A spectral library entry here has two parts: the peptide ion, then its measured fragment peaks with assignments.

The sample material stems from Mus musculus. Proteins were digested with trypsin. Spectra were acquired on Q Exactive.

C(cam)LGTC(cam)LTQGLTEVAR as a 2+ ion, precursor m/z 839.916
(110.0710, 129)
(120.0810, 69)
(133.0430, 227) = a1
(136.0750, 75)
(145.1090, 97)
(155.1180, 107)
(158.0920, 67) = y1-17
(161.0380, 83)
(175.1190, 449) = y1
(183.1120, 74)
(201.1050, 90)
(229.1000, 117)
(231.0970, 53) = internal TE
(246.1270, 999) = a2
(246.1560, 100) = y2
(274.1220, 252) = b2
(291.2150, 149)
(301.0960, 81)
(331.1420, 197) = b3
(345.2240, 133) = y3
(357.1590, 59) = internal TC(cam)L-18
(365.1100, 135)
(375.1680, 58) = internal TC(cam)L
(383.1930, 59)
(414.1800, 105) = b4-18
(432.1910, 53) = b4
(447.2350, 51)
(474.2660, 58) = y4
(485.2850, 74)
(575.3140, 140) = y5
(745.4200, 315) = y7
(794.4170, 52)
(856.4530, 95) = y8-17
(873.4790, 200) = y8
(930.5020, 52)
(974.5250, 515) = y9
(1087.6071, 261) = y10
(1247.6370, 254) = y11
(1348.6840, 91) = y12
(1405.7090, 247) = y13
Estimated confidence: firm